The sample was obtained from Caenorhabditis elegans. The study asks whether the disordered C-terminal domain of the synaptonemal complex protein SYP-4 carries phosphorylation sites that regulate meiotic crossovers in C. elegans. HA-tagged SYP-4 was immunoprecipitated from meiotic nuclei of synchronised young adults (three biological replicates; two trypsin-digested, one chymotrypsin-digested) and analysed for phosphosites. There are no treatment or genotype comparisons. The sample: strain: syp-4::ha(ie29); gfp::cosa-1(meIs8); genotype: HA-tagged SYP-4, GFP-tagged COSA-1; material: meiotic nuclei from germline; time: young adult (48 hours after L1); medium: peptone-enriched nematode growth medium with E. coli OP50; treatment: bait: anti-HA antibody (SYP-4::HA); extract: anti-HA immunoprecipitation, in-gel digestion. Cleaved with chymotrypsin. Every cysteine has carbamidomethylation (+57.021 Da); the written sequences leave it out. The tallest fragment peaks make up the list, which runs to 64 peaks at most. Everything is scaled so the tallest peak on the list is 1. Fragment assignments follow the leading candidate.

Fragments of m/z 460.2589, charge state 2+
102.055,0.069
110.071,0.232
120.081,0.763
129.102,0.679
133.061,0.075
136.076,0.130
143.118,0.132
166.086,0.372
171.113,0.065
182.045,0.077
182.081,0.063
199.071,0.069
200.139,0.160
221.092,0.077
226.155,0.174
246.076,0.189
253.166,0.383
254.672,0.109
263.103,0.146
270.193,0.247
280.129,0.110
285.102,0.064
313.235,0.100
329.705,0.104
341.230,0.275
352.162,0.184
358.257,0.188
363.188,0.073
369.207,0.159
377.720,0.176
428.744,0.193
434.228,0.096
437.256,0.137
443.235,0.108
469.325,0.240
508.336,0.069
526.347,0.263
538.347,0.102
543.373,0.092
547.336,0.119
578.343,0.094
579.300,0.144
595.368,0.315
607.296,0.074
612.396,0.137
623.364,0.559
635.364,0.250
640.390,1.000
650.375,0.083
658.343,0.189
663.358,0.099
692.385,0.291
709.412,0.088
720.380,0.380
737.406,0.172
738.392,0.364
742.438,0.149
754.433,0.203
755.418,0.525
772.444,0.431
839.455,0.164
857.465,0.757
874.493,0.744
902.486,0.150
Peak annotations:
immonium F: 120.081
y1: 166.086
b2-NH3: 253.166
b5-H2O^2: 254.672
y2-NH3: 263.103
b2: 270.193
y2: 280.129
a3: 313.235
b3: 341.230
b7-NH3^2: 369.207
b7^2: 377.720
b4: 469.325
b5-H2O: 508.336
b5: 526.347
a6: 612.396
b6-NH3: 623.364
b6: 640.390
b7-NH3: 737.406
b7: 754.433
Call: LRAKGNNF, very high
Calculated mass: 918.5035 Da
Precursor mass error: -0.3 ppm
Share of listed intensity explained: 38%
Bond coverage: 6 of 7
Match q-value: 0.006
Protein match: Large ribosomal subunit protein eL19 (rpl-19, O02639)
Organism: Caenorhabditis elegans